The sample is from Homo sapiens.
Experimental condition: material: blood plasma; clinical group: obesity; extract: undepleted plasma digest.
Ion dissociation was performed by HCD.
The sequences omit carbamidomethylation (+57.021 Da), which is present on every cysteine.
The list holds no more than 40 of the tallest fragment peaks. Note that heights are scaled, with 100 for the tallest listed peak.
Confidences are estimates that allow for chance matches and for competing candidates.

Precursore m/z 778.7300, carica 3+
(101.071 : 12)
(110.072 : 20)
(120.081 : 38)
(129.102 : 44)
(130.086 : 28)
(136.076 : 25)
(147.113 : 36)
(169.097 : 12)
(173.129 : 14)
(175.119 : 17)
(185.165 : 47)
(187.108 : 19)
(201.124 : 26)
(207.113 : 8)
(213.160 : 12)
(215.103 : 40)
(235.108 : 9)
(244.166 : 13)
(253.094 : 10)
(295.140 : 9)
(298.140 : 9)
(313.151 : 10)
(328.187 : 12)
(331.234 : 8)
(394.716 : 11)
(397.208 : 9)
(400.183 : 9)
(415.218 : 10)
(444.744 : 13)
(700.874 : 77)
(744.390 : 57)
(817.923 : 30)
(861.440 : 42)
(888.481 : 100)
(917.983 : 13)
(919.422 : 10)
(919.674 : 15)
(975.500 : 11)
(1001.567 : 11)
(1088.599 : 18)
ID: [Carbamyl]-NKVDLSFSPSQSLPASHAHLR
How sure: 90%
Could also be: nothing close
Mass error: -8.3 ppm
Matched intensity: 70%
Cleavages seen: 10 of 20
Protein match: Alpha-2-macroglobulin (A2M, P01023)
Precursor neutral mass: 2333.168 Da
Peak identities:
888.481: y8
700.874: y13++
744.390: y14++
861.440: y16++
215.103: internal VD
120.081: Imm-F
817.923: y15++
201.124: internal LS
110.072: Imm-H
187.108: internal VD-CO
1088.599: y10
175.119: y1
173.129: internal LS-CO
917.983: y17++
444.744: y8++
328.187: internal VDL
101.071: Imm-Q
169.097: internal PA
1001.567: y9
975.500: y18++
415.218: b7-H2O++
313.151: internal PSQ
295.140: internal PSQ-H2O
235.108: internal SF
400.183: internal SPSQ
207.113: internal SF-CO